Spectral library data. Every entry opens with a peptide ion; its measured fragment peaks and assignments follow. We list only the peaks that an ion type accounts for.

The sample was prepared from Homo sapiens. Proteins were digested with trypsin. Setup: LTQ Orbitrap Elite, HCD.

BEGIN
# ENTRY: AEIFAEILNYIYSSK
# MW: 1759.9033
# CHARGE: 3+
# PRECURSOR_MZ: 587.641
# mz|Relative [%]|ion
120.081|27|F immonium
136.075|62|Y immonium
173.092|46|a2
201.087|83|b2
219.112|19|internal-FA
233.164|17|internal-IF-CO
234.144|28|y2
250.118|16|internal-NY-CO
261.159|15|internal-IF
278.113|23|internal-NY
314.170|46|b3
321.176|60|y3
332.196|13|internal-IFA
348.153|32|internal-FAE
391.196|37|internal-LNY
433.245|17|a4
461.237|27|b4
484.239|100|y4
504.281|14|internal-ILNY
597.325|50|y5
661.320|24|b6
760.384|37|y6
874.426|54|y7
987.510|20|y8
END
Reliability: confident, 99%